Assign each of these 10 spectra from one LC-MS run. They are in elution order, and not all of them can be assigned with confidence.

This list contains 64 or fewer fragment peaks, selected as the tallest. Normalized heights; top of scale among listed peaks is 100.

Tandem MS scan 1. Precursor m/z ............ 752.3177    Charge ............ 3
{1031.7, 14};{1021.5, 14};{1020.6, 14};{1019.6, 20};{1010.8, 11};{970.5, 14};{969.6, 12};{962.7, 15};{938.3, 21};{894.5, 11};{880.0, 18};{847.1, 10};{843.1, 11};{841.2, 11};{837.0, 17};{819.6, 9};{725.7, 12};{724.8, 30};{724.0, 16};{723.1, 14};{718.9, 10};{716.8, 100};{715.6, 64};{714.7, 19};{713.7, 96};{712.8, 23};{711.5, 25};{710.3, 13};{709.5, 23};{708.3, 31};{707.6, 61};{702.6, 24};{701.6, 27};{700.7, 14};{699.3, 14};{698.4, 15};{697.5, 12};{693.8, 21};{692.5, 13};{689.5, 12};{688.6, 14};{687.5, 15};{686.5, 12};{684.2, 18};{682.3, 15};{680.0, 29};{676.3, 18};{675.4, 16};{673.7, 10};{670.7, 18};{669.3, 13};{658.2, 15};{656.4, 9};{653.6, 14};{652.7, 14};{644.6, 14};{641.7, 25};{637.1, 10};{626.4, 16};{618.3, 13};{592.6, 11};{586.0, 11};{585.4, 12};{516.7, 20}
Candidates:
- DTYSDRSGSSS[Phospho]PDSEITELK picked at isotope +1 (confidence 55%)
- DTYSDRSGSS[Phospho]SPDSEITELK picked at isotope +1 (confidence 15%)
- DTYSDRSGS[Phospho]SSPDSEITELK picked at isotope +1 (confidence 5%)
Ion assignments for the leading candidate: 713.7 = y_19+++, 715.6 = y_13++, 819.6 = y_7, 837.0 = y_15++, 894.5 = y_16++, 1019.6 = y_18++, 1031.7 = y_9

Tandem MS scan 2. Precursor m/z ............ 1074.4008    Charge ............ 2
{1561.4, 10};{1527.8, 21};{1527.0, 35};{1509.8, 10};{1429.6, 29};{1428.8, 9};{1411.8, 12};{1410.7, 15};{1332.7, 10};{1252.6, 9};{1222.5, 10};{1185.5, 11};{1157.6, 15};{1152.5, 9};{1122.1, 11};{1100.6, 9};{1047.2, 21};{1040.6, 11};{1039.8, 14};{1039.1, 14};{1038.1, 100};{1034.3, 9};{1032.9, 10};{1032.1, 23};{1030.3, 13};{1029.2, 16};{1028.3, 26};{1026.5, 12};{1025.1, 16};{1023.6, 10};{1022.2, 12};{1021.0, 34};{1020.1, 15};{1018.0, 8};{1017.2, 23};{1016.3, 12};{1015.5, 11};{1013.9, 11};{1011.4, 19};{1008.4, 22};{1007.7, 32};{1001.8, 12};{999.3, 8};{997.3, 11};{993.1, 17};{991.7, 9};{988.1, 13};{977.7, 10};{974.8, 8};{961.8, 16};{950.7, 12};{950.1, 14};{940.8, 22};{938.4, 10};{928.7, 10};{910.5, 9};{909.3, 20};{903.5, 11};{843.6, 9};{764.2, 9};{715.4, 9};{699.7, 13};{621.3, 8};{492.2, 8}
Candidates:
- NDM[Oxidation]DEPPPLDY[Phospho]GSGEDDGK picked at isotope +1 (confidence 40%)
- NDM[Oxidation]DEPPPLDYGS[Phospho]GEDDGK picked at isotope +1 (confidence 40%)
Ion assignments for the leading candidate: 492.2 = b_4, 621.3 = b_5, 764.2 = y_14++ or y_8, 1007.7 = y_9, 1017.2 = y_18++, 1332.7 = y_12, 1429.6 = y_13, 1509.8 = b_13-H2O or y_14-NH3, 1527.0 = y_14

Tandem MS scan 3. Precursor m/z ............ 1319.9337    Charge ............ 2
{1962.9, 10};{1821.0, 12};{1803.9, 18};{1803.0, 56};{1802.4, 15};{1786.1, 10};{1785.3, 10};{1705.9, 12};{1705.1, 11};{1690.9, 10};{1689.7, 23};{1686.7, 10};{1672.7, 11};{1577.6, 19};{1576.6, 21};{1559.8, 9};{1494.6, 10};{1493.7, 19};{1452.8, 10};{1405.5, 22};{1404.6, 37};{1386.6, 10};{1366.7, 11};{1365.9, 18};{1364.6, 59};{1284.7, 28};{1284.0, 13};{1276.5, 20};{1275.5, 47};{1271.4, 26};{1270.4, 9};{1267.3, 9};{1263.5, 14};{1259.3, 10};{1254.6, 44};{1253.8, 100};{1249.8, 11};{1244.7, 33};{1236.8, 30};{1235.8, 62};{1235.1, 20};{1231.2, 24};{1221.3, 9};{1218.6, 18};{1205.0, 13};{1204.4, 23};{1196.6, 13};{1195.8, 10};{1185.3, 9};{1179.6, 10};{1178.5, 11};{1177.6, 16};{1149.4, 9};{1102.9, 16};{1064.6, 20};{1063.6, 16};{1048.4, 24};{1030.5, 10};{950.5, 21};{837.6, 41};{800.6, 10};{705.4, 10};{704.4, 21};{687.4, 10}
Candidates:
- M[Oxidation]ES[Phospho]EGGADDSAEEGDLLDDDDNED (confidence 60%)
- M[Oxidation]ESEGGADDS[Phospho]AEEGDLLDDDDNED (confidence 30%)
From protein: Heterogeneous nuclear ribonucleoproteins C1/C2 (HNRNPC, P07910)
Protein positions: 251-274
Protein's organism: Homo sapiens
Ion assignments for the leading candidate: 687.4 = b_6, 704.4 = y_6-H2O, 837.6 = y_7, 950.5 = y_8, 1063.6 = y_9, 1178.5 = y_10, 1179.6 = y_10 M+1, 1218.6 = y_11-NH3, 1235.8 = y_11, 1236.8 = y_11 M+1, 1271.4 = p-H3PO4++, 1275.5 = b_12, 1276.5 = b_12 M+1, 1364.6 = y_12, 1386.6 = b_13-H2O, 1404.6 = b_13, 1405.5 = b_13 M+1, 1493.7 = y_13, 1494.6 = y_13 M+1, 1576.6 = b_15, 1577.6 = b_15 M+1, 1689.7 = b_16

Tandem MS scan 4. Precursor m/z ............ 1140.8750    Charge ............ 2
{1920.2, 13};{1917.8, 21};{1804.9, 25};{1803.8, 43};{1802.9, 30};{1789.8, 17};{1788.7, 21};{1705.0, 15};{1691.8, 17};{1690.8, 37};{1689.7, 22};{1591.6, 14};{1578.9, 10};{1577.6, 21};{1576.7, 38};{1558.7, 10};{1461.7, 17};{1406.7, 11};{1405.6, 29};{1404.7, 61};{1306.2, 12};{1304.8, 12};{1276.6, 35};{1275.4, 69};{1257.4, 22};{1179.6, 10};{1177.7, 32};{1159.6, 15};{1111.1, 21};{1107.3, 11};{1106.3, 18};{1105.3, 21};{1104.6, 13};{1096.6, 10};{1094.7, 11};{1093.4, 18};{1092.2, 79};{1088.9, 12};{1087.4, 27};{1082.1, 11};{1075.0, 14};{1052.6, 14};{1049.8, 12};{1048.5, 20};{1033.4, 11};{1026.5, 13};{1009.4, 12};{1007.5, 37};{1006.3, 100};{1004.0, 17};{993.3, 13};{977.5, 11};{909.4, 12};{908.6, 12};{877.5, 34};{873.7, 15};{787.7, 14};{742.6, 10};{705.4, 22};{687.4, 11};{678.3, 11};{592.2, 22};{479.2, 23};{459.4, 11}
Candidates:
- M[Oxidation]ESEGGADDS[Phospho]AEEGDLLDDDD (confidence 70%)
- M[Oxidation]ES[Phospho]EGGADDSAEEGDLLDDDD (confidence 30%)
From protein: Heterogeneous nuclear ribonucleoproteins C1/C2 (HNRNPC, P07910)
Protein positions: 251-271
Protein's organism: Homo sapiens
Ion assignments for the leading candidate: 479.2 = y_4, 592.2 = y_5, 678.3 = b_7, 687.4 = y_6-H2O, 705.4 = y_6, 877.5 = y_8, 908.6 = b_9, 977.5 = b_10-H3PO4, 1048.5 = b_11-H3PO4, 1092.2 = p-H3PO4++, 1177.7 = b_12-H3PO4, 1257.4 = b_12-H2O, 1275.4 = b_12, 1276.6 = b_12 M+1, 1404.7 = b_13, 1405.6 = b_13 M+1, 1461.7 = b_14, 1558.7 = b_15-H2O, 1576.7 = b_15 or y_15-H3PO4, 1689.7 = b_16, 1690.8 = y_17-H3PO4, 1691.8 = y_17-H3PO4 M+1, 1788.7 = y_17, 1789.8 = y_17 M+1, 1802.9 = b_17, 1917.8 = y_18 or b_18

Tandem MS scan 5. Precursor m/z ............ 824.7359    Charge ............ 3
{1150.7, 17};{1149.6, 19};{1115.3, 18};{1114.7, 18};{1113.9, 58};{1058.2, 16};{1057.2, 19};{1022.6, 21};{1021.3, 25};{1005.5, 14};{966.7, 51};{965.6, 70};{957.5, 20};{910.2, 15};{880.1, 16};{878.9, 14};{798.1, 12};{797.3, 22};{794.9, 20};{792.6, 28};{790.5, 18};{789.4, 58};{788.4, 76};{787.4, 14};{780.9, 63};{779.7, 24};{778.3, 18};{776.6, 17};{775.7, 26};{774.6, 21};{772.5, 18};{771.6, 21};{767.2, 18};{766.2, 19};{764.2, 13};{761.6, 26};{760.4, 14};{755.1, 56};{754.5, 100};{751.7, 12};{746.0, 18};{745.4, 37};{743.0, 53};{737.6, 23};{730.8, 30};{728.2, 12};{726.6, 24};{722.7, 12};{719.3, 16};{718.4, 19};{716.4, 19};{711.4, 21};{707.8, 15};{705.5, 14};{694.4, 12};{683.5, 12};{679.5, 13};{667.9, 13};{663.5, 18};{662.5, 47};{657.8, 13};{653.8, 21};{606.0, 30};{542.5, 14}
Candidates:
- ADSHEGEVAEGKLPSPPGPQELLD (confidence 65%)
Ion assignments: 606.0 = b_12++, 662.5 = b_13++, 743.0 = b_22+++, 745.4 = b_15-H2O++, 754.5 = b_15++, 771.6 = y_7, 880.1 = b_18++, 965.6 = y_9, 966.7 = y_9 M+1, 1057.2 = b_21++, 1113.9 = b_22++, 1149.6 = y_11

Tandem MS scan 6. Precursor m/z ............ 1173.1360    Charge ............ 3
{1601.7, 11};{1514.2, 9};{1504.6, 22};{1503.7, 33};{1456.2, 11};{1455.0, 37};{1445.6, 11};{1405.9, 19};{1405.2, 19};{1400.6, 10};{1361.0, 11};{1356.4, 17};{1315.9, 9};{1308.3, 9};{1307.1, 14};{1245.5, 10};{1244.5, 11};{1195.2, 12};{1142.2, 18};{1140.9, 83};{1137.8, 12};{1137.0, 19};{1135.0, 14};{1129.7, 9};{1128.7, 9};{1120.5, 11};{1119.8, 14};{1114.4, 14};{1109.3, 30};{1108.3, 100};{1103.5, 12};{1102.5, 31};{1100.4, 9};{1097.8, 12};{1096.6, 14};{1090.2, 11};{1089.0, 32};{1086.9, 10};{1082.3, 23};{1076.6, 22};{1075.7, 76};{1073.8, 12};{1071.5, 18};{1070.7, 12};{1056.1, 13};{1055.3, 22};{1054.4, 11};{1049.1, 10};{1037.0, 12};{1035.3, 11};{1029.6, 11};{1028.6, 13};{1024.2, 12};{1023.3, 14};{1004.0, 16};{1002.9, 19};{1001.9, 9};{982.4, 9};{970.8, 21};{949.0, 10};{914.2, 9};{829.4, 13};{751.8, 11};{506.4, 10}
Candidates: none found

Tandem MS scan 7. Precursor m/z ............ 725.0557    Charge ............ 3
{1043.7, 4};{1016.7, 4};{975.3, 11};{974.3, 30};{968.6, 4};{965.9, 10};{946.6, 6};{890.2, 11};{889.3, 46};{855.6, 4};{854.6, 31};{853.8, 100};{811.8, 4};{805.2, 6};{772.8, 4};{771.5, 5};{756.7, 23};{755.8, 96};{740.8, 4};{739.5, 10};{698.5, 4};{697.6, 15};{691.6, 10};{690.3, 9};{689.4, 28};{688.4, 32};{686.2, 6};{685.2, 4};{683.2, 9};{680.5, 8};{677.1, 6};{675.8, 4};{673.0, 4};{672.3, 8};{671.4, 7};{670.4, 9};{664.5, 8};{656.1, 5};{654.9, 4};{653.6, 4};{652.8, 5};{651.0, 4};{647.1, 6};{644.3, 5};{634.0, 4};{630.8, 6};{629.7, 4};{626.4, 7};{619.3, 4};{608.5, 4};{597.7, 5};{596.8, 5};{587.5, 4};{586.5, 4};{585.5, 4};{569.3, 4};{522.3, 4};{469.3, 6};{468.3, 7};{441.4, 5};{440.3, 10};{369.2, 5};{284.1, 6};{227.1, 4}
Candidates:
- PEGLAPVPPQGLYDLPREPK (confidence 99%)
Modifications: none
Monoisotopic mass: 2172.1579 Da
Error: -5.8 ppm
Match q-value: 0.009
From protein: Docking protein 1 (DOK1, Q99704)
Protein positions: 365-384
Protein's organism: Homo sapiens
Ion assignments: 227.1 = b_2, 284.1 = b_3, 440.3 = a_5, 468.3 = b_5, 522.3 = b_11++, 608.5 = y_5-H2O, 626.4 = y_5, 664.5 = b_7, 739.5 = y_6, 755.8 = y_13++, 805.2 = y_14++, 853.8 = y_15++, 889.3 = y_16++, 965.9 = b_18++, 974.3 = y_18++, 1043.7 = b_11

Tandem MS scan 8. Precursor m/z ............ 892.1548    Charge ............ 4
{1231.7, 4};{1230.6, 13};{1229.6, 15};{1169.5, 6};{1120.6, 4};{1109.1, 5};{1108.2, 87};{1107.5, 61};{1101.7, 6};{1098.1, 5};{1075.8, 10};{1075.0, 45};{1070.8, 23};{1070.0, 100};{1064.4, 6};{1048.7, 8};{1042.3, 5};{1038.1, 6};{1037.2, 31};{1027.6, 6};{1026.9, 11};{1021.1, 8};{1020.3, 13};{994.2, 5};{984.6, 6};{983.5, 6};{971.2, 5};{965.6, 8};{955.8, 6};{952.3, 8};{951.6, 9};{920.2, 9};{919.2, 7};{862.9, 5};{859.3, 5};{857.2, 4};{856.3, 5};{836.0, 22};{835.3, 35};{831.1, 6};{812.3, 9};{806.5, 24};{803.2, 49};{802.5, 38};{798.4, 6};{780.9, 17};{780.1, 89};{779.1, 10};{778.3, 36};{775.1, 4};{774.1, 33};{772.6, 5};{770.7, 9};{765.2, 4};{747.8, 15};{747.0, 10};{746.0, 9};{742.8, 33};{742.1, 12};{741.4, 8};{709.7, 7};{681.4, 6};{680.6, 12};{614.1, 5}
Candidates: unknown

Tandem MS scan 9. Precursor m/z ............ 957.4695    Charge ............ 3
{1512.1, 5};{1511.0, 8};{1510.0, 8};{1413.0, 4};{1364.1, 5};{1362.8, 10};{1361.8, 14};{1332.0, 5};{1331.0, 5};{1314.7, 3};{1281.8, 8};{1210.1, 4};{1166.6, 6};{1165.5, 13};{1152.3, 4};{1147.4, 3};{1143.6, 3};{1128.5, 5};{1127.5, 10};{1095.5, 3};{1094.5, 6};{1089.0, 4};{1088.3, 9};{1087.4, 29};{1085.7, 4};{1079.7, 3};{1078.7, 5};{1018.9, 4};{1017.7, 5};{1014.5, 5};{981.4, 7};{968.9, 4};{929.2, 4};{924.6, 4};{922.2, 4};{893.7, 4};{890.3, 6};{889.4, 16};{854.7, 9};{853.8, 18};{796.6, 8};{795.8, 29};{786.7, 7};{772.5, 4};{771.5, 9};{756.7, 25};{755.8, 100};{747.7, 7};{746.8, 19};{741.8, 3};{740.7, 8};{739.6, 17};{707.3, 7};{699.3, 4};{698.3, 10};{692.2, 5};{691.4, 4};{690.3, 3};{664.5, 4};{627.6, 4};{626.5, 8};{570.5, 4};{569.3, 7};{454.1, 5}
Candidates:
- PIY[Phospho]DEPEGLAPVPPQGLYDLPREPK (confidence 99%)
Modifications: phosphorylation on Y3
Monoisotopic mass: 2869.3939 Da
Error: -2.5 ppm
From protein: Docking protein 1 (DOK1, Q99704)
Protein positions: 360-384
Protein's organism: Homo sapiens
Ion assignments: 569.3 = b_4, 626.5 = y_5, 627.6 = y_5 M+1, 698.3 = b_5 or y_12-H2O++, 739.6 = y_6, 740.7 = y_6 M+1, 746.8 = y_13-H2O++, 755.8 = y_13++, 853.8 = y_15++, 854.7 = y_7, 889.4 = y_16++, 924.6 = b_7, 981.4 = b_8, 1017.7 = y_8, 1087.4 = y_20++, 1094.5 = b_9, 1095.5 = b_9 M+1, 1165.5 = b_10, 1166.6 = b_10 M+1, 1331.0 = y_23++, 1361.8 = b_12, 1413.0 = y_12, 1510.0 = y_13, 1511.0 = y_13 M+1

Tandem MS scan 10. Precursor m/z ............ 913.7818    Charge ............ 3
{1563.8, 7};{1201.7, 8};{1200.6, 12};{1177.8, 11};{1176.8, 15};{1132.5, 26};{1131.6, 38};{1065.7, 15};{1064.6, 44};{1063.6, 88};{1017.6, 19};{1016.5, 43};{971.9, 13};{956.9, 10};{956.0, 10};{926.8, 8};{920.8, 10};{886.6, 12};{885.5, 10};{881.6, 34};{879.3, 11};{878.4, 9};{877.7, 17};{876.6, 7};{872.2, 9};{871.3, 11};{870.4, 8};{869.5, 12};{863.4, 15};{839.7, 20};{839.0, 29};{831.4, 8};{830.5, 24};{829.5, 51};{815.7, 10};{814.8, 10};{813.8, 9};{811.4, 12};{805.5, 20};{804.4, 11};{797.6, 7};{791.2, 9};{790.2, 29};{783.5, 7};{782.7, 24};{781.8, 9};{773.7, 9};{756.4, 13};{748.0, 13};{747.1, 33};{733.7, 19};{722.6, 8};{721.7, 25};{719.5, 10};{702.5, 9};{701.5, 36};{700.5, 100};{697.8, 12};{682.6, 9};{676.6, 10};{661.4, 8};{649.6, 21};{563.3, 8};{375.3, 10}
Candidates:
- PSPPGPQELLDS[Phospho]PPALYAEPLDSLR (confidence 95%)
Modifications: phosphorylation on S12
Monoisotopic mass: 2738.3204 Da
Error: +1.1 ppm
From protein: Docking protein 1 (DOK1, Q99704)
Protein positions: 280-304
Protein's organism: Homo sapiens
Ion assignments: 375.3 = y_3, 661.4 = b_7, 682.6 = y_6-H2O, 700.5 = y_6, 701.5 = y_6 M+1, 721.7 = y_13++, 733.7 = b_15-H3PO4++, 747.1 = b_14++, 773.7 = b_15-H2O++, 782.7 = b_15++, 811.4 = y_7-H2O, 829.5 = y_7, 830.5 = y_7 M+1, 839.0 = b_16++, 881.6 = p-H3PO4+++, 885.5 = b_9-H2O, 886.6 = b_9-NH3, 920.8 = b_17++, 926.8 = y_17-H3PO4++, 956.0 = b_18++, 1016.5 = b_10, 1017.6 = b_10 M+1, 1063.6 = y_9, 1064.6 = y_9 M+1, 1131.6 = b_11, 1132.5 = b_11 M+1, 1176.8 = y_10, 1200.6 = b_12-H3PO4, 1201.7 = b_12-H3PO4 M+1, 1563.8 = b_15

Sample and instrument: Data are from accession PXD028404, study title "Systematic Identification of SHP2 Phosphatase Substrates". Sample organism: Homo sapiens. Recorded for this sample: strain: HEK293 SHP2 knockout; material: cells; genotype: wild-type SHP2; treatment: EGF. The protease here was trypsin. Which instrument and fragmentation? LTQ Orbitrap Velos and CID. Expect fragment mass errors of up to 0.5 m/z.